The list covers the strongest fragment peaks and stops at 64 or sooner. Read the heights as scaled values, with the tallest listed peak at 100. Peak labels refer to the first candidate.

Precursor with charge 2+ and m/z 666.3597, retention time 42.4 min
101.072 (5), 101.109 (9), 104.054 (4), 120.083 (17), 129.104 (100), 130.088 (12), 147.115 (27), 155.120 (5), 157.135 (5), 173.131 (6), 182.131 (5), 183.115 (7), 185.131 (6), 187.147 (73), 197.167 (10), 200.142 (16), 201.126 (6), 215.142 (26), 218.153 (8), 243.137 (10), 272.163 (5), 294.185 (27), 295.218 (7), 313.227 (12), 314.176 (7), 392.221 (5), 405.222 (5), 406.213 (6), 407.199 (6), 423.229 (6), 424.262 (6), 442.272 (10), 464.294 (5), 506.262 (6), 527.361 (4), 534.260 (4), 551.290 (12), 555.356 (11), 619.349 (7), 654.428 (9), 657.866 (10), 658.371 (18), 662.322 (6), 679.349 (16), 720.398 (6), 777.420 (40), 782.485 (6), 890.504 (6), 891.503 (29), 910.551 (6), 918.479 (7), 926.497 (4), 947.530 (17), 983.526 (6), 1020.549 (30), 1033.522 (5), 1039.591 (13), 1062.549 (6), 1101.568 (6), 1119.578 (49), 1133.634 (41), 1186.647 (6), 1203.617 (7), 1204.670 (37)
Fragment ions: {"101.109": "a1", "104.054": "imm M", "129.104": "y1-H2O", "130.088": "y1-NH3", "147.115": "y1", "201.126": "y2-NH3", "218.153": "y2", "406.213": "y4", "918.479": "y9", "926.497": "b9", "983.526": "b10", "1033.522": "y10", "1203.617": "y12"}
Shortlist:
1) KGLDGENVLGMAK (prob. 0.90)
Formula: C56H98N16O19S
Calculated monoisotopic mass: 1330.6915 Da
Cleavages seen: 7 of 12
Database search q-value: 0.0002
Taxon: Carnobacterium maltaromaticum
Measured neutral mass: 1330.705 Da
Residues the ladder does not order: G2-L3, G5-L9
Likely interfering peptide: KALEIVQQEFK/2 at m/z 666.89, with b2 200.142, y2 294.185, b3 313.227, y3 423.229, b4 442.272, y4 551.290, b5 555.356, b6 654.428, y5 679.349, b7 782.485, y7 891.503, b8 910.551, y8 1020.549, b9 1039.591, y9 1133.634, y10 1204.670

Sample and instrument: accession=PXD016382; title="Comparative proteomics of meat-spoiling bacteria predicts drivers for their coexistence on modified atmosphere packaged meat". For digestion, trypsin was used. Fragment spectra were generated by HCD and measured on Q Exactive HF-X.